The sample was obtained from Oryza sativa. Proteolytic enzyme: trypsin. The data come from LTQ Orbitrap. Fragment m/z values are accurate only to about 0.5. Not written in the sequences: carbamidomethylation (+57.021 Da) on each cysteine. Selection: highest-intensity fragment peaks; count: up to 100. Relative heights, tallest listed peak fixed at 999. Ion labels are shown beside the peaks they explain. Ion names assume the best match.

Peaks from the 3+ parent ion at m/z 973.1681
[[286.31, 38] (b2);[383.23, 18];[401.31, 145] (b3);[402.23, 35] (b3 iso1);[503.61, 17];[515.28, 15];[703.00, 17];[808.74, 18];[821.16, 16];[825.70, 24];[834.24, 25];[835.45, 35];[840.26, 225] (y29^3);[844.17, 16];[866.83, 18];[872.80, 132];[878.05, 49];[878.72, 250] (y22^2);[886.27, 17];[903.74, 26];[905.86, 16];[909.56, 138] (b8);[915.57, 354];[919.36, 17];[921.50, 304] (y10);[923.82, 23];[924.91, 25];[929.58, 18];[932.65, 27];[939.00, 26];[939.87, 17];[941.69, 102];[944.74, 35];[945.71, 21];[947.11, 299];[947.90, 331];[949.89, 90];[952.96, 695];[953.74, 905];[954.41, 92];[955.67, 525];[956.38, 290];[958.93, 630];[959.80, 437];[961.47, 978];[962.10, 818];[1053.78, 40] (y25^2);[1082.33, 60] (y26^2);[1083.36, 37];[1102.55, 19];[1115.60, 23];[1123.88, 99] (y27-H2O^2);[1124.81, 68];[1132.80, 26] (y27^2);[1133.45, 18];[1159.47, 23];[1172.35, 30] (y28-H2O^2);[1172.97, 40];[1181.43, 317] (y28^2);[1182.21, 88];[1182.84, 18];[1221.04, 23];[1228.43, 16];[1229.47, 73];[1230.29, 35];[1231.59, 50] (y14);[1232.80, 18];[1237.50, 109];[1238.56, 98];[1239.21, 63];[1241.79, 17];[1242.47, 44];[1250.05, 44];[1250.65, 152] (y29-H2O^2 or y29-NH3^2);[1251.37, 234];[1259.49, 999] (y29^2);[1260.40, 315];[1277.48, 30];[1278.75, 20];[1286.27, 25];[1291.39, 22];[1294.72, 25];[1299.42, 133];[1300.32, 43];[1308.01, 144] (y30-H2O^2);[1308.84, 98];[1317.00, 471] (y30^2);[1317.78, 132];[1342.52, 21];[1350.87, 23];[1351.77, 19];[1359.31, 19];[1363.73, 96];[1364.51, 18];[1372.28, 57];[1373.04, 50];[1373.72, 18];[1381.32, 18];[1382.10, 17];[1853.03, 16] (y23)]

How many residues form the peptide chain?
The peptide is 32 residues long.

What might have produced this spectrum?
REDRPTGPRPGGAGGPGAPAAAGPGGPPNVAR (0.98)

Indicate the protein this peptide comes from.
40S ribosomal protein S26 (OSJNBa0018K15.3, Q75GN6), residues 162 to 193; the same sequence is also encoded elsewhere (other genes: 1).

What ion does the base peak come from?
The signal at m/z 1259.49 is annotated y29^2: the last 29 residues (RPTGPRPGGAGGPGAPAAAGPGGPPNVAR), charge 2+.